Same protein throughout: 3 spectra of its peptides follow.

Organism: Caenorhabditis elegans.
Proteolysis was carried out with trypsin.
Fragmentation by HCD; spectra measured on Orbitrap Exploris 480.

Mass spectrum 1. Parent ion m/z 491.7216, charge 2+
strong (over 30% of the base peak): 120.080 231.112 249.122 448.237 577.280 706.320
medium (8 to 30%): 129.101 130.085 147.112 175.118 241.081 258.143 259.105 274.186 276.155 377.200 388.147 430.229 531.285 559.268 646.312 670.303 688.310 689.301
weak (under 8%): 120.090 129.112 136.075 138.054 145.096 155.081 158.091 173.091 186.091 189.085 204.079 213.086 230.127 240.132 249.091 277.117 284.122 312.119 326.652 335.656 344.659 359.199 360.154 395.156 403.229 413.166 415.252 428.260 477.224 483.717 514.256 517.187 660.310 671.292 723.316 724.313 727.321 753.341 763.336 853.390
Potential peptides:
1. EFEEATEK, 99%
Peak annotations: 706.320 [y6], 577.280 [y5], 120.080 [imm(F)], 249.122 [a2], 448.237 [y4], 147.112 [y1], 688.310 [y6-H2O], 129.101 [y1-H2O], 377.200 [y3], 259.105 [b2-H2O], 276.155 [y2], 559.268 [y5-H2O], 258.143 [y2-H2O], 130.085 [y1-NH3], 689.301 [y6-NH3], 430.229 [y4-H2O], 388.147 [b3-H2O], 277.117 [b2], 155.081 [int. AT-H2O], 173.091 [int. AT], 344.659 [y6-H2O 2+], 853.390 [y7], 145.096 [int. AT-CO], 517.187 [b4-H2O]

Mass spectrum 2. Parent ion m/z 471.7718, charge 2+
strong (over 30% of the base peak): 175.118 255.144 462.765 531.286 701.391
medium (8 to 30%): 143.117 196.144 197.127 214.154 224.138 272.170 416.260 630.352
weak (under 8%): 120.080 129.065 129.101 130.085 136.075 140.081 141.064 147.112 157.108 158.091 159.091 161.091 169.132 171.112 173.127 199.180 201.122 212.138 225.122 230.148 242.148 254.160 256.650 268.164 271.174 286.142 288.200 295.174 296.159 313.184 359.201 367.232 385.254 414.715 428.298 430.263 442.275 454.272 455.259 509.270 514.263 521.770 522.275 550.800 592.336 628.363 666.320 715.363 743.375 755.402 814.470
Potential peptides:
1. QLAVDQLR, 99%
Peak annotations: 701.391 [y6], 531.286 [y4], 462.765 [precursor-H2O 2+], 175.118 [y1], 630.352 [y5], 214.154 [a2], 416.260 [y3], 224.138 [b2-H2O], 143.117 [int. AV-CO], 814.470 [y7], 242.148 [b2], 158.091 [y1-NH3], 225.122 [b2-NH3], 296.159 [b3-NH3], 509.270 [b5-H2O], 295.174 [b3-H2O], 288.200 [y2], 271.174 [y2-NH3], 313.184 [b3], 171.112 [int. AV], 157.108 [y1-H2O], 514.263 [y4-NH3]

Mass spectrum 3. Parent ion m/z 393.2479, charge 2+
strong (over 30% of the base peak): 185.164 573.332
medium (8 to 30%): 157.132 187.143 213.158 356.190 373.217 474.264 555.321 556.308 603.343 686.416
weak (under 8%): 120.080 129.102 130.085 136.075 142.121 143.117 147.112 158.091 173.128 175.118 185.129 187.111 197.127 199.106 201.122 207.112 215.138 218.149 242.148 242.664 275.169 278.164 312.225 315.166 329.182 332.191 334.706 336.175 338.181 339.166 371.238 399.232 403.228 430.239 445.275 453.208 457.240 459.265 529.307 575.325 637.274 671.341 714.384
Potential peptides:
1. VIVTPTR, 99%
Peak annotations: 573.332 [y5], 185.164 [a2], 213.158 [b2], 474.264 [y4], 373.217 [y3], 686.416 [y6], 556.308 [y5-NH3], 356.190 [y3-NH3], 555.321 [y5-H2O], 175.118 [y1], 173.128 [int. VT-CO], 201.122 [int. VT], 278.164 [y5-H2O 2+], 334.706 [y6-H2O 2+], 312.225 [b3], 457.240 [y4-NH3], 158.091 [y1-NH3], 199.106 [int. TP]

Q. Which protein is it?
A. ATP-dependent RNA helicase (mel-46, G5ED26).

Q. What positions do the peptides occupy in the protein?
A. VIVTPTR (94-100), QLAVDQLR (299-306), EFEEATEK (786-793).

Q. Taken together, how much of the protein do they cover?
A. 23 of 973 amino acid residues (2%).